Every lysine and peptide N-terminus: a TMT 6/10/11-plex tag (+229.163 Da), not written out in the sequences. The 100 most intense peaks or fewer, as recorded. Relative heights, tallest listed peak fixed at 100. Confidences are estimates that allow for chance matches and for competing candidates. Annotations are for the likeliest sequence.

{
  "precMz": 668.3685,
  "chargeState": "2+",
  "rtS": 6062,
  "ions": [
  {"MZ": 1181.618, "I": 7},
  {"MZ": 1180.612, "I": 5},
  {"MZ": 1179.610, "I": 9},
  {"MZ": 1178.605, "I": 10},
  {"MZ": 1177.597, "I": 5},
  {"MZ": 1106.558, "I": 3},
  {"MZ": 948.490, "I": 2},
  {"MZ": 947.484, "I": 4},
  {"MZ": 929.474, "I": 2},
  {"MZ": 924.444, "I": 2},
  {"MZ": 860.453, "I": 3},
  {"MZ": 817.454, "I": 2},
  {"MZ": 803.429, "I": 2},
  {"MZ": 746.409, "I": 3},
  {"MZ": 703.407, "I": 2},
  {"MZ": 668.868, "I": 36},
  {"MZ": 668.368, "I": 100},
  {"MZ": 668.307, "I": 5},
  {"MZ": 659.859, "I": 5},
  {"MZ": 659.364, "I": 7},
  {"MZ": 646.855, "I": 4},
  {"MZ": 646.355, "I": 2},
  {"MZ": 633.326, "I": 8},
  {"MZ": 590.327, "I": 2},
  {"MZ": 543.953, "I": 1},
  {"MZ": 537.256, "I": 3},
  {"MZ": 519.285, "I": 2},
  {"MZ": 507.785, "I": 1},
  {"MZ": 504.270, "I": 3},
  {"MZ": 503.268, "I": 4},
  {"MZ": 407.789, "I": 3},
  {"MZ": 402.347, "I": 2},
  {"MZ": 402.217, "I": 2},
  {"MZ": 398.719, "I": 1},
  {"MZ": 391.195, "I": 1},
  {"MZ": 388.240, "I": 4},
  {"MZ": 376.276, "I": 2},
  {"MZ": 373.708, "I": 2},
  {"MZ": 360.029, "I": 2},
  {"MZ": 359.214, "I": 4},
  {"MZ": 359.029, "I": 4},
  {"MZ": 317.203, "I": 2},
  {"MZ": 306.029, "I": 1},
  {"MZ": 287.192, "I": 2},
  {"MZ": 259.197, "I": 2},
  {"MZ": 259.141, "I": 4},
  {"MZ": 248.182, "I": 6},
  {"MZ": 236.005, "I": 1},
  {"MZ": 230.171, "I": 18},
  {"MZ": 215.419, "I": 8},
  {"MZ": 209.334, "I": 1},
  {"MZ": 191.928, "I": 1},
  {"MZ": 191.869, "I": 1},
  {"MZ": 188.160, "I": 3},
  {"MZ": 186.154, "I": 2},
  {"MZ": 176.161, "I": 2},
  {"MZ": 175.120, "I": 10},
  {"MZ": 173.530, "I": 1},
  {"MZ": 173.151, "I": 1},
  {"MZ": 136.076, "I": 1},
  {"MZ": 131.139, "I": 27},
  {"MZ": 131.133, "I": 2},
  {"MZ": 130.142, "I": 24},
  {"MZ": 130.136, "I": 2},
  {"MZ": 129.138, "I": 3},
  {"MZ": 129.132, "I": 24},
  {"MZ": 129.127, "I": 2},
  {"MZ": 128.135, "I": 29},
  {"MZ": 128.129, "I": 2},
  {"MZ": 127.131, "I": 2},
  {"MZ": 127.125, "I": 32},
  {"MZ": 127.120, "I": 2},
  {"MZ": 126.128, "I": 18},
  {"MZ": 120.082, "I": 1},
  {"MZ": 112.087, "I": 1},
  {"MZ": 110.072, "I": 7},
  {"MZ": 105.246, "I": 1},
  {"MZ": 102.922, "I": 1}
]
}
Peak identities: 175.12 is y1; 590.33 is y6; 703.41 is y7; 817.45 is y8; 287.19 is b1; 388.24 is b2; 519.29 is b3; 633.33 is b4; 746.41 is b5; 803.43 is b6; 860.45 is b7; 947.48 is b8; 259.14 is y2-NH3; 929.47 is b8-H2O; 259.20 is a1; 659.36 is parent-H2O++; 668.37 is parent++; 112.09 is imm. R-NH3; 230.17 is tag ion; 126.13 is reporter ion; 127.12 is reporter ion; 127.13 is reporter ion; 127.13 is reporter ion; 128.13 is reporter ion; 128.14 is reporter ion; 129.13 is reporter ion; 129.13 is reporter ion; 129.14 is reporter ion; 130.14 is reporter ion; 130.14 is reporter ion; 131.13 is reporter ion; 131.14 is reporter ion; 668.87 is parent++ isotope; 948.49 is b8 isotope
Likeliest peptide: GTMNLGGSLTR
Reliability: 99%
Mods: only the fixed ones
Mass error: +3.4 ppm
Cleavages seen: 9 of 10
Protein match: F-actin-capping protein subunit beta (CAPZB, P47756)
Observed mass: 1334.722 Da
Cleavage: one end was not made by the enzyme
Order not fixed by the main ion series: L9-T10

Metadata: Organism of origin: Homo sapiens. Conditions of this sample: strain: SK-MEL-28; material: cultured cells; extract: MHC class I immunoprecipitated peptides. The digestion used trypsin. For these measurements the instrument was Q Exactive HF and fragmentation was done by HCD.